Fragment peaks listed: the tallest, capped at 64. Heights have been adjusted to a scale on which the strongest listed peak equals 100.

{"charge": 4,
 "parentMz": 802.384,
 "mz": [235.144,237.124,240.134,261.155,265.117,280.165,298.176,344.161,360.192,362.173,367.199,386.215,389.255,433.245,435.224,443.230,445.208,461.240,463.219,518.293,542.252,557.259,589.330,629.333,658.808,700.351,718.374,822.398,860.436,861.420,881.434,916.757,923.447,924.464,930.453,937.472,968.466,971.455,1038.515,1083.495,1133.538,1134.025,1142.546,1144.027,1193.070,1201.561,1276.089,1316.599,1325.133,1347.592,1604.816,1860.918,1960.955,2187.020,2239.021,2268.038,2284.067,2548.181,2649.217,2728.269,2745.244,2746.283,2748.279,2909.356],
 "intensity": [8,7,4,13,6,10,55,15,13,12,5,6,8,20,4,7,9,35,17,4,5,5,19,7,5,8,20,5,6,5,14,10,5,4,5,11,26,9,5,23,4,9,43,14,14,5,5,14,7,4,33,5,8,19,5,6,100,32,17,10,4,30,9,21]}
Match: TPVYPTYTPPARPTTTDTYDSYEAEKNK (prob. 0.99)
Formula: C143H212N34O50
Intensity explained: 80%
Cleavages seen: 17 of 27
Protein match: Coatomer subunit delta (BJF96_g4551, A0A2J8EXR8)
Location: 186-213
Annotated peaks:
m/z 237.124: internal-TY-CO
m/z 240.134: y6+++
m/z 261.155: y2+
m/z 265.117: internal-TY
m/z 280.165: b3-H2O+
m/z 298.176: b3+
m/z 344.161: internal-YPT-H2O
m/z 360.192: internal-PVY
m/z 362.173: internal-YPT
m/z 367.199: internal-TPPA
m/z 389.255: y3+
m/z 433.245: a4+
m/z 443.230: b4-H2O+
m/z 461.240: b4+
m/z 463.219: internal-PTYT
m/z 518.293: y4+
m/z 542.252: y9++
m/z 589.330: y5+
m/z 700.351: y6-H2O+
m/z 718.374: y6+
m/z 822.398: b7+
m/z 881.434: y7+
m/z 923.447: b8+
m/z 930.453: b17++
m/z 968.466: y8+
m/z 1083.495: y9+
m/z 1133.538: y20-H2O++
m/z 1134.025: y20-NH3++
m/z 1142.546: y20++
m/z 1193.070: y21++
m/z 1316.599: y23-NH3++
m/z 1325.133: y23++
m/z 1347.592: y11+
m/z 1960.955: b18+
m/z 2187.020: y19+
m/z 2239.021: b20+
m/z 2284.067: y20+
m/z 2548.181: y22+
m/z 2649.217: y23+
m/z 2728.269: y24-H2O+
m/z 2746.283: y24+
m/z 2909.356: y25+

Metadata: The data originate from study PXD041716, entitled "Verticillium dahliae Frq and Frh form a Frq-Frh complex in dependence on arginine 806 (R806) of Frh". Species sampled: Verticillium dahliae JR2. Sample details: strain: JR2; material: mycelium; medium: simulated xylem medium; time: 2 days; extract: GFP pull-down eluate. Cleavage enzyme: trypsin. Which instrument? Q Exactive HF. Note that fragments of known charge are reported as if singly charged.